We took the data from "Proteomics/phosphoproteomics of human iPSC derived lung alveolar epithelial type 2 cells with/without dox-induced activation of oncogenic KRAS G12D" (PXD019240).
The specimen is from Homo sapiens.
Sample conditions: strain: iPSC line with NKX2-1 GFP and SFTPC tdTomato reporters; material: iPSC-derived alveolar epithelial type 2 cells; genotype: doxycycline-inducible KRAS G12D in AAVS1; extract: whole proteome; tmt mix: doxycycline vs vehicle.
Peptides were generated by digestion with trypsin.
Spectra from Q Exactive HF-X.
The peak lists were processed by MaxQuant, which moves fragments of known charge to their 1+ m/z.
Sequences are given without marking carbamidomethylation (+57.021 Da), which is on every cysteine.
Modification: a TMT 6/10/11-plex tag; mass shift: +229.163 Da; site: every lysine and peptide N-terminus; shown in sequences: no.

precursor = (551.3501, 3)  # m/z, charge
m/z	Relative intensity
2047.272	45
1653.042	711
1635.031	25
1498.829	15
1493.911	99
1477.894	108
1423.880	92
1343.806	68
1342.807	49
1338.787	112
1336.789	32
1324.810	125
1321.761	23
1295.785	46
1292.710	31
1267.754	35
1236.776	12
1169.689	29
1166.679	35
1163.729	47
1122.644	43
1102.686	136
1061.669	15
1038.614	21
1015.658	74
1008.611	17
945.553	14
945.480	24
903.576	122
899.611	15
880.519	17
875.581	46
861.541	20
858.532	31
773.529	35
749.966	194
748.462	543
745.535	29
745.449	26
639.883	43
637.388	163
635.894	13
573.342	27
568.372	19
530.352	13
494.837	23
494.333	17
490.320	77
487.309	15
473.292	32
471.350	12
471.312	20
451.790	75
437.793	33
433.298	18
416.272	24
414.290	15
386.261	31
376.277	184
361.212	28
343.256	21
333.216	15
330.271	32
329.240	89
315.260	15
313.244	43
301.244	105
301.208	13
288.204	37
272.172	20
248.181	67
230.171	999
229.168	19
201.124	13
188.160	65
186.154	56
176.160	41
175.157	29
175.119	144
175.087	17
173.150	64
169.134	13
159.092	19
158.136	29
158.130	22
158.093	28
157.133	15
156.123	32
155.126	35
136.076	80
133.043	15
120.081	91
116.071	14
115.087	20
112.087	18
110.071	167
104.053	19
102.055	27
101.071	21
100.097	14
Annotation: 102.06 -> imm(E), 120.08 -> imm(F), 230.17 -> cleaved tag, 301.24 -> a1, 329.24 -> b1, 376.28 -> y1, 416.27 -> b2, 451.79 -> b4(2+), 473.29 -> y2-NH3, 490.32 -> y2, 637.39 -> y3, 745.54 -> a3, 773.53 -> b3, 1015.66 -> b5, 1236.78 -> y6
ID: VSKEIFNK
Posterior probability: 99%
Other candidates: none in contention
Mods: only the fixed ones
Formula: C68[13C]12H133N14[15N]3O19
Calculated monoisotopic mass: 1651.0277 Da
Share of listed intensity explained: 30%
From protein: Exosome complex component RRP46 (EXOSC5, Q9NQT4)
Protein positions: 66-73
Species: Homo sapiens